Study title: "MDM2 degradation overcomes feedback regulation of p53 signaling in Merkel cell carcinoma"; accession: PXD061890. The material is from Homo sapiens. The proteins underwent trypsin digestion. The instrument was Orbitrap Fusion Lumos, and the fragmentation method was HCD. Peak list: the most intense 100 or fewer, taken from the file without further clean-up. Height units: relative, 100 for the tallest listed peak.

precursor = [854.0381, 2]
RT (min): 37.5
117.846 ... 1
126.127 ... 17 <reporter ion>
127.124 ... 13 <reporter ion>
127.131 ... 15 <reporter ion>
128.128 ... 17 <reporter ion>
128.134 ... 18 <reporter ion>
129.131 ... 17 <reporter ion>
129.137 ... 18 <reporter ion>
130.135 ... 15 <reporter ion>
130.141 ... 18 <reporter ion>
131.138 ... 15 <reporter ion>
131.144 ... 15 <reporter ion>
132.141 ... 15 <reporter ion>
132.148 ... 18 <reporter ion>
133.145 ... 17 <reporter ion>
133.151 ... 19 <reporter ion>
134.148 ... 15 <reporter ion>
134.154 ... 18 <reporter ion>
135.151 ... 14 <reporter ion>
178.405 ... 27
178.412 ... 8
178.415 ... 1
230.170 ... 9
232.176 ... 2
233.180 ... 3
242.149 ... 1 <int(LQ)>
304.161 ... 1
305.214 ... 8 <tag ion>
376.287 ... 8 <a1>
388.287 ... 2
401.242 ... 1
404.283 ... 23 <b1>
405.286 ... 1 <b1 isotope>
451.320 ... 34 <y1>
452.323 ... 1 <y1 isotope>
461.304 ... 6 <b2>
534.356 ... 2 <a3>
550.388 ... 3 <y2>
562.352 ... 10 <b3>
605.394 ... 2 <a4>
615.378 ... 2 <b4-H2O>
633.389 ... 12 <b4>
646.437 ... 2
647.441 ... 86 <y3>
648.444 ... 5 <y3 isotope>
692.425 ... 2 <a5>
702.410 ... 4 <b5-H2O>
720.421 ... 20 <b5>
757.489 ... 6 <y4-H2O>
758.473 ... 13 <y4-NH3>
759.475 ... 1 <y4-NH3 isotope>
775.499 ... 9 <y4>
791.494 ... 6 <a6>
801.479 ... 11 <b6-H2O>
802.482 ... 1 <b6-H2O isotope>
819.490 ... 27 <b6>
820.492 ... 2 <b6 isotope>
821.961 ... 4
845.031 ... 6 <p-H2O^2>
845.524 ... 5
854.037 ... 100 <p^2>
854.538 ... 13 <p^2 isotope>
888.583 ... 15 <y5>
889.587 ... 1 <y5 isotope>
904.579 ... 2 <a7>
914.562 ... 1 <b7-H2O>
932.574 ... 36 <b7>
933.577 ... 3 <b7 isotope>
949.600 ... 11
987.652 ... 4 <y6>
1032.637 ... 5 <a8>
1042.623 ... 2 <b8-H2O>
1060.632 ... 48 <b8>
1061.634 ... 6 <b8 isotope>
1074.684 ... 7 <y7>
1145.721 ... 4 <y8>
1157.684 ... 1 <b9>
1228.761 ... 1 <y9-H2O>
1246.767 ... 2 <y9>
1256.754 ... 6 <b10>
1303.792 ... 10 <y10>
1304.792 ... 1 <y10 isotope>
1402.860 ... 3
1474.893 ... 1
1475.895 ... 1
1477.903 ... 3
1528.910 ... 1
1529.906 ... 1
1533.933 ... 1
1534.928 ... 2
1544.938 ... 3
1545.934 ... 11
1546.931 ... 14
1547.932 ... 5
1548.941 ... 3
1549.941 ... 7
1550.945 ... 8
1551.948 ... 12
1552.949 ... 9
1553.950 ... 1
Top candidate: [TMTpro]-VGTASVLQPVK[TMTpro]
Confidence: very strong, 99%
Competing matches: none found
Mods: a TMTpro tag on the N-terminus and a TMTpro tag on K11 | Precursor mass error: +1.7 ppm | Matched intensity: 84% | Protein match: Transcriptional regulator QRICH1 (QRICH1, Q2TAL8) | Protein positions: 236-246